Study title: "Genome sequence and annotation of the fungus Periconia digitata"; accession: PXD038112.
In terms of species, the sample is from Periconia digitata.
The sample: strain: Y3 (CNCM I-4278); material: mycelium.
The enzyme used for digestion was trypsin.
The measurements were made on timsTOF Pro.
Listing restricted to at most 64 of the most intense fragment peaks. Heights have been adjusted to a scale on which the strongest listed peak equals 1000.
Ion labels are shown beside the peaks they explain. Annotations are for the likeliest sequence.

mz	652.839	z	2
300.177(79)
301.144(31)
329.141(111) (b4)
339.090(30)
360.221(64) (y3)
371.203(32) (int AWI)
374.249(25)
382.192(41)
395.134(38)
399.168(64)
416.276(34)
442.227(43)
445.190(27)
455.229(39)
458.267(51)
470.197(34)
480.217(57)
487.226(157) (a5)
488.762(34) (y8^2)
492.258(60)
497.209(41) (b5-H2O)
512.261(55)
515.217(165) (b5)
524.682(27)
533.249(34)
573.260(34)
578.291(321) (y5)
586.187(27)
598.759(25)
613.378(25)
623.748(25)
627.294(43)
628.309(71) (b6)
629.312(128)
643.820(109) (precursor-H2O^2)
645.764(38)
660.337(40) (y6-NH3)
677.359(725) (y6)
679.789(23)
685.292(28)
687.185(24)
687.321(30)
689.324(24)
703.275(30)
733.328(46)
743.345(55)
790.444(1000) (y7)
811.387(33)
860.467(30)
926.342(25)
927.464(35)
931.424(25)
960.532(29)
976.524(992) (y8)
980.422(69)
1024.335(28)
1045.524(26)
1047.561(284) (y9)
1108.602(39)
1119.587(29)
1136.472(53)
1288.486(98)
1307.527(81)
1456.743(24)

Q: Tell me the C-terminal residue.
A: Lysine, i.e. K.

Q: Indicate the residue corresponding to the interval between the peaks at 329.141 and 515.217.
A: Delta = 186.076; match: tryptophan (W) (residue mass 186.079).

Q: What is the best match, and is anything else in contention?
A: DAAAWIVSMVNK
Reliability: very high, 99%

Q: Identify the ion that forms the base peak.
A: m/z 790.444 is assigned as y7, that is, the last 7 residues (IVSMVNK), charge 1+.

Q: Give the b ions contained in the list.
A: b4, b5 and b6.